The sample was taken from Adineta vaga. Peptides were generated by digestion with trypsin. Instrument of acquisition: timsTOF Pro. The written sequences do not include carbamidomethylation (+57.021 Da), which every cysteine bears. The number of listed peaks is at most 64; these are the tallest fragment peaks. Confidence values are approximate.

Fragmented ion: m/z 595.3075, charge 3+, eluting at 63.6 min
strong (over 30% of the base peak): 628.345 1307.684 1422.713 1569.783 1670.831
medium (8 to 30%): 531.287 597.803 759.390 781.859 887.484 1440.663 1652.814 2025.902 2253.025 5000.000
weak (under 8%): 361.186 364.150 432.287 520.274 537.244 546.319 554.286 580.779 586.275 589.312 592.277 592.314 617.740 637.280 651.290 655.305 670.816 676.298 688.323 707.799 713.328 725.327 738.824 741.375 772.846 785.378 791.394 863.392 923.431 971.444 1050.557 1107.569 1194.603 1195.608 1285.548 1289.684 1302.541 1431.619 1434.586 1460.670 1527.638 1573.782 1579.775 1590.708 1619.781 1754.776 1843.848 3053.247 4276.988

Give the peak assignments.
y4 (432.287) | y7 +PDD (759.390) | y8 +K (887.484) | y9 +Y (1050.557) | y10 +G (1107.569) | y10(2+) (554.286) | y11 +S (1194.603) | y11(2+) (597.803) | y12 +L (1307.684) | y13 +D (1422.713) | y14 +F (1569.783) | y15 +T (1670.831) | y7-H2O (741.375) | y12-H2O (1289.684) | y15-H2O (1652.814) | int(TFD) (364.150)

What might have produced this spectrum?
LTFDLSGYKPDDVSVK - 99%

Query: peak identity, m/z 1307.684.
At m/z 1307.684 the ion is y12, which denotes the last 12 residues (LSGYKPDDVSVK), charge 1+.

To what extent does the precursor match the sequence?
Calculation gives m/z 595.3086, hence an error of -1.9 ppm.